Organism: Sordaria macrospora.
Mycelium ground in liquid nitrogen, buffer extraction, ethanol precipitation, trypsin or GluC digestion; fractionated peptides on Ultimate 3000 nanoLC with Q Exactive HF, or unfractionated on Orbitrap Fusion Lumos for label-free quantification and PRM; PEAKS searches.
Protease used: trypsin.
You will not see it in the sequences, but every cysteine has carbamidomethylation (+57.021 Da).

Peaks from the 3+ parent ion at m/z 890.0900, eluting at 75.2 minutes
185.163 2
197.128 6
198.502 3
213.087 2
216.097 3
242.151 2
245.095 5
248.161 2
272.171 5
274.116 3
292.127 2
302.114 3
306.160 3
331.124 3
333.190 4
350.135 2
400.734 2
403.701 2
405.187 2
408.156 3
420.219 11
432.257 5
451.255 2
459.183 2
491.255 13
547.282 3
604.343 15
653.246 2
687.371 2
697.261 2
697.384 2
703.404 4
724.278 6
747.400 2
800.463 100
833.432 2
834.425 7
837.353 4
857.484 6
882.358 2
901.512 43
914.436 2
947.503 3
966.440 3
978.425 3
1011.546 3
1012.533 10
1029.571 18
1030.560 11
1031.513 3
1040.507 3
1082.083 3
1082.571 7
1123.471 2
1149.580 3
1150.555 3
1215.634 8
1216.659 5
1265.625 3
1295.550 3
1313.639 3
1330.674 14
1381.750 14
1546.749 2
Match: ASPMYM(ox)NALQSQDWQTPVLASASR (tentative); alternatively ASPM(ox)YMNALQSQDWQTPVLASASR (tentative)
Positional isomers that this scan does not fully resolve.
From protein: Exo-1,4-beta-D-glucosaminidase (SMACR_05835, A0A8S8ZJT7)
Precursor neutral mass: 2667.248 Da
Assignments (first sequence):
197.13  internal PV
216.10  internal QS
242.15  internal LQ
274.12  internal DW-CO
302.11  internal DW
331.12  internal SQD
333.19  y3
400.73  y8++
420.22  y4
451.26  y9++
459.18  internal QSQD
491.26  y5
604.34  y6
697.26  b6
703.40  y7
724.28  internal PMYM(ox)NA
800.46  y8
882.36  b8
901.51  y9
978.43  b9-NH3
1011.55  y10-H2O
1012.53  y10-NH3
1029.57  y10
1123.47  b10
1215.63  y11
1313.64  y12-NH3
1330.67  y12